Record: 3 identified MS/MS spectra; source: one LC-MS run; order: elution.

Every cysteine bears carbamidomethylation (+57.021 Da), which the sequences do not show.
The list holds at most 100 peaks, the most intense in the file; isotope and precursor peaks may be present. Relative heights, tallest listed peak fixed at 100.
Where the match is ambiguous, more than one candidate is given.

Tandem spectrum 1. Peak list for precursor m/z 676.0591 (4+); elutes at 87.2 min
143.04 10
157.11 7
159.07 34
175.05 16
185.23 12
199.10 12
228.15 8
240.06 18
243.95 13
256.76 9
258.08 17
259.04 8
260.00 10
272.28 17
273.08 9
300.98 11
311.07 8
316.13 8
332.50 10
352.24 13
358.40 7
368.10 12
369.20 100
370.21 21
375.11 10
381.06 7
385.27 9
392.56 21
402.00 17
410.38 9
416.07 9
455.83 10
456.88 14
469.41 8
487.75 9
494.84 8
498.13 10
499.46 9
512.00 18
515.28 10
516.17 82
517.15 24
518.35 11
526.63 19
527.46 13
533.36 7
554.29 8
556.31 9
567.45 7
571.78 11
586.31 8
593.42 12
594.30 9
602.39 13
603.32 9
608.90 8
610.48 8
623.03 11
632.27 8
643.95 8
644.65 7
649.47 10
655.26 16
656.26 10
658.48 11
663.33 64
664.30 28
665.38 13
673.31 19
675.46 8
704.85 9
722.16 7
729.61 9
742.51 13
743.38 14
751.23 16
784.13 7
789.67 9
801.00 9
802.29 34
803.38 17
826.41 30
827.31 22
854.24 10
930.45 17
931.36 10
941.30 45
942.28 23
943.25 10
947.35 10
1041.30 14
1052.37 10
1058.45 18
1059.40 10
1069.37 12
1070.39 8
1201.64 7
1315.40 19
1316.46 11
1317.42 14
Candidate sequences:
- HYTLGTEQQQEWMQDYFFPPR, 99%
Modified residues: none
Monoisotopic mass: 2700.2067 Da
Precursor mass error: +0.2 ppm
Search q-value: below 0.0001
Source protein: Uncharacterized protein (HMPREF0389_00225, D6GRL9)
Order not shown by the fragments: H1-Y2, T3-L4, G5-T6, Q10-E11
What each peak is: 157.11 is y1-18; 159.07 is imm W; 175.05 is y1; 185.23 is y3^2+; 258.08 is b4^2+; 272.28 is y2; 300.98 is b2; 369.20 is y3; 370.21 is y3 13C; 402.00 is b3 or b7^2+; 515.28 is b4; 516.17 is y4; 517.15 is y4 13C; 554.29 is b5-18; 655.26 is b6-18; 658.48 is b11^2+; 663.33 is y5; 664.30 is y5 13C; 673.31 is b6; 751.23 is b12^2+; 802.29 is b7; 803.38 is b7 13C; 826.41 is y6; 930.45 is b8; 931.36 is b8 13C; 941.30 is y7; 942.28 is y7 13C; 1058.45 is b9; 1059.40 is b9 13C; 1069.37 is y8; 1070.39 is y8 13C

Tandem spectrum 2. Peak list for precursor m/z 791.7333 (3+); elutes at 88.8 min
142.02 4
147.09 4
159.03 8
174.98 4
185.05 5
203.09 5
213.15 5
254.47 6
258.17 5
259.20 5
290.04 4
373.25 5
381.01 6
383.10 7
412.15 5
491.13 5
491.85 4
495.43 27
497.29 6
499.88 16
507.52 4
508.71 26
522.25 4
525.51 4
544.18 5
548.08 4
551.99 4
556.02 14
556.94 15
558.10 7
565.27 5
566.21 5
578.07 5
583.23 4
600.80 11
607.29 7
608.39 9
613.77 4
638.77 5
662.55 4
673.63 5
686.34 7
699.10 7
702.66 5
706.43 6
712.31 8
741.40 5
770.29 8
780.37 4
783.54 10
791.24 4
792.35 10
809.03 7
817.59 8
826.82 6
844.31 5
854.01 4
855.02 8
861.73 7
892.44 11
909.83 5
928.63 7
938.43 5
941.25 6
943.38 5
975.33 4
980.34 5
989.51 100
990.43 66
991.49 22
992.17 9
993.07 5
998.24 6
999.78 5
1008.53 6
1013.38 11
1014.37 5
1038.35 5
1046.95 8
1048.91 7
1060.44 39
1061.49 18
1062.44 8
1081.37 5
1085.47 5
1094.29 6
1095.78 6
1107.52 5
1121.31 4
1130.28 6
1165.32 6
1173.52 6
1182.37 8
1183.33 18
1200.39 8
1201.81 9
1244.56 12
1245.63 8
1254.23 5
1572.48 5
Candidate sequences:
- EQWNDGANTLAIAPGEVVVYAR, 99%
Modified residues: none
Monoisotopic mass: 2372.1761 Da
Precursor mass error: +0.8 ppm
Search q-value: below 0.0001
Source protein: Arginine deiminase (arcA, D6GTZ4)
Order not shown by the fragments: E1-Q2, W3-T9, G15-E16, V18-A21
What each peak is: 159.03 is imm W; 174.98 is y1; 258.17 is b2; 495.43 is y9^2+; 508.71 is b9^2+; 600.80 is b11^2+; 607.29 is y5; 706.43 is y6; 741.40 is b14^2+; 892.44 is y8; 989.51 is y9; 990.43 is y9 13C; 1060.44 is y10; 1061.49 is y10 13C; 1173.52 is y11; 1182.37 is b11-18; 1183.33 is b11-17; 1200.39 is b11; 1244.56 is y12; 1245.63 is y12 13C

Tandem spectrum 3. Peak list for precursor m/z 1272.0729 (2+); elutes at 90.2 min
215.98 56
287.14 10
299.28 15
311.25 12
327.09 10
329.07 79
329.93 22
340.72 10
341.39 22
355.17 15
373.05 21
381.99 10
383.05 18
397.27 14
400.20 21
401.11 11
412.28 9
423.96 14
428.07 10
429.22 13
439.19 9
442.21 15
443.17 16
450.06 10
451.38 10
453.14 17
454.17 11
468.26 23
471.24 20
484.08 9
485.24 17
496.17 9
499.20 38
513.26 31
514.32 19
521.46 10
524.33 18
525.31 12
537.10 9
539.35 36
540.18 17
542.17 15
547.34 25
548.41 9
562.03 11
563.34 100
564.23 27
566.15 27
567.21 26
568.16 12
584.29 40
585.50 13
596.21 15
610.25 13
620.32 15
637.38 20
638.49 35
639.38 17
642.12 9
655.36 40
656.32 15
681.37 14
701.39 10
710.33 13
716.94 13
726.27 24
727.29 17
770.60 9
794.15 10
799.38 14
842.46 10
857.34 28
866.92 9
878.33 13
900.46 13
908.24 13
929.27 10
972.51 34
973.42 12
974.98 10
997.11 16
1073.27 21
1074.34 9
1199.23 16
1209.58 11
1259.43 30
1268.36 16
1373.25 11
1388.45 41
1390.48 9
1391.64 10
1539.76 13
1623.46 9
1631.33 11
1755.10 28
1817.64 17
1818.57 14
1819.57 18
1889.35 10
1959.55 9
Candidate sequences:
- TNLLAAAAGENEEWTDM(ox)YPTMAK, 85%
- TNLLAAAAGENEEWTDMYPTM(ox)AK, 10%
Modified residues: oxidation on M17
Monoisotopic mass: 2542.1356 Da
Precursor mass error: -1.7 ppm
Source protein: Rubredoxin (HMPREF0389_01209, D6GSX2)
Order not shown by the fragments: T1-N2, G9-E12, T20-K23
What each peak is for the leading candidate: 215.98 is b2; 329.07 is b3; 442.21 is b4; 450.06 is y4; 485.24 is a5; 496.17 is b5-17; 513.26 is b5; 547.34 is y5; 548.41 is y5 13C; 566.15 is b6-18; 584.29 is b6; 637.38 is b7-18; 655.36 is b7; 656.32 is b7 13C; 710.33 is y6; 726.27 is b8; 857.34 is y7; 972.51 is y8; 973.42 is y8 13C; 1073.27 is y9; 1074.34 is y9 13C; 1259.43 is y10; 1388.45 is y11; 1817.64 is y15; 1818.57 is y15 13C

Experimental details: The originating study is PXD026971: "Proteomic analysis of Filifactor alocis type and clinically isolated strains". The origin of the sample is Filifactor alocis. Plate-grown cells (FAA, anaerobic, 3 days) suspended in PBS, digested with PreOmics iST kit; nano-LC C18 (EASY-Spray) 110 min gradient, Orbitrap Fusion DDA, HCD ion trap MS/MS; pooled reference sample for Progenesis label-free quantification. Recorded for this sample: material: cells; medium: fastidious anaerobe agar; time: 3 days; extract: tryptic digest (PreOmics iST). Proteins were subjected to digestion with trypsin. Fragmentation was carried out by HCD, with Orbitrap Fusion as the instrument. MS2 resolution: low (0.5 m/z tolerance).